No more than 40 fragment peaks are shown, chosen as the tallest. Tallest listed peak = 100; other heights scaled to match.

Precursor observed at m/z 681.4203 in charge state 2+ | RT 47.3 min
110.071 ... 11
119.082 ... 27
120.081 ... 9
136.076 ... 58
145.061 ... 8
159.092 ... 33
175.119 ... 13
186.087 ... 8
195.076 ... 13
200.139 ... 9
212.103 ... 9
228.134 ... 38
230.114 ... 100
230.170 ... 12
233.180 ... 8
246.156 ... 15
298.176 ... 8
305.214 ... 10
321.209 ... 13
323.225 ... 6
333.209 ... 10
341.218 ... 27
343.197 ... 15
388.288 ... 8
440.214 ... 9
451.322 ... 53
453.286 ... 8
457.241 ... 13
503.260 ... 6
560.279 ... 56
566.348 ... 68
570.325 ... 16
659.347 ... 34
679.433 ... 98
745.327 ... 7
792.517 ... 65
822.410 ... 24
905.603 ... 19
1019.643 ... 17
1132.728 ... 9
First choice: TQLNLLLDK(tmtpro)
Estimated probability: 0.99
Not ruled out: -
Modifications: a TMTpro tag on K9; Chemical formula: C55[13C]7H109N13[15N]2O18; Calculated mass: 1360.8251 Da; Precursor error: +0.7 ppm; Intensity explained: 59%; Backbone bonds with an ion: 7 of 8; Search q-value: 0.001; Taxon: Mus musculus; Observed mass: 1360.826 Da
Assigned peaks:
b2	230.11
y3	679.43
y2	566.35
y4	792.52
y1	451.32
internal LN	228.13
internal LNL	341.22
y5	905.60
y6	1019.64
b5	570.33
b3	343.20
b4	457.24
cleaved tag	305.21
b4-NH3	440.21
b2-H2O	212.10
y7	1132.73
internal LN-CO	200.14

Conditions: Species: Mus musculus. Recorded for this sample: extract: streptavidin-enriched biotinylated proteins; fraction: fraction 3. The proteins were cleaved with trypsin. Fragmentation by HCD.